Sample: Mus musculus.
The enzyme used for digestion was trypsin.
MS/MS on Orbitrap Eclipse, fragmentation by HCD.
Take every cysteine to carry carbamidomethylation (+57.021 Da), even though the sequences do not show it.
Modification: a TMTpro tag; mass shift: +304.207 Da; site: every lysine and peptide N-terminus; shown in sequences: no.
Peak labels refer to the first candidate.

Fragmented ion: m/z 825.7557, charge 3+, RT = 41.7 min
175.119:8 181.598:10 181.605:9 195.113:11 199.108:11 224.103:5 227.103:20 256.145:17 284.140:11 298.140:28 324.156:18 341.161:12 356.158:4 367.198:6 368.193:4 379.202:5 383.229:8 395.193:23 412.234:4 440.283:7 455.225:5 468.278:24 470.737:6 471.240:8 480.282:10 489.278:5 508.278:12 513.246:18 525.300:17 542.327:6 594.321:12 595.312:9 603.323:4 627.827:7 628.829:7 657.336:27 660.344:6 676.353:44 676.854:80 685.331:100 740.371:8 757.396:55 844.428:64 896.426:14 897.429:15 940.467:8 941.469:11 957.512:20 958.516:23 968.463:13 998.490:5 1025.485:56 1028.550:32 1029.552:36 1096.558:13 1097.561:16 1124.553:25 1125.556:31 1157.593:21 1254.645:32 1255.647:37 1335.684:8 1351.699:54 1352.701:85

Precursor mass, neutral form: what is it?
2474.245 Da; that is (m/z − 1.00728) times 3.

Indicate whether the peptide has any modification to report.
No reportable modification.

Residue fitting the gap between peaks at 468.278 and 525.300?
They sit 57.022 apart, and that matches glycine (G) (residue mass 57.021).

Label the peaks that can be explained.
m/z 175.119: y1
m/z 489.278: y4
m/z 603.323: y5
m/z 660.344: y6
m/z 757.396: y7
m/z 379.202: y7²⁺
m/z 844.428: y8
m/z 957.512: y9
m/z 1028.550: y10
m/z 1157.593: y11
m/z 1254.645: y12
m/z 627.827: y12²⁺
m/z 1351.699: y13
m/z 676.353: y13²⁺
m/z 468.278: b1
m/z 525.300: b2
m/z 685.331: b3
m/z 968.463: b5
m/z 1025.485: b6
m/z 1124.553: b7
m/z 740.371: y7-NH3
m/z 440.283: a1
m/z 657.336: a3
m/z 940.467: a5
m/z 1096.558: a7
m/z 195.113: PP internal
m/z 199.108: PE-CO internal
m/z 227.103: PE internal
m/z 256.145: PW-CO internal
m/z 284.140: PW internal
m/z 298.140: PEA internal
m/z 324.156: PPE internal
m/z 341.161: PWG internal
m/z 356.158: SPGN internal
m/z 368.193: PGNV internal
m/z 395.193: PPEA internal
m/z 508.278: PPEAI internal
m/z 595.312: PPEAIS internal
m/z 958.516: y9 13C
m/z 1029.552: y10 13C
m/z 1097.561: a7 13C
m/z 1125.556: b7 13C
m/z 1255.647: y12 13C
m/z 1352.701: y13 13C

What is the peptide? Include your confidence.
YGCPWGVPPEAISPGNVQSR
Reliability: 99%

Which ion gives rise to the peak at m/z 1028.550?
m/z 1028.550 is identified as y10, representing the last 10 residues (AISPGNVQSR), charge 1+.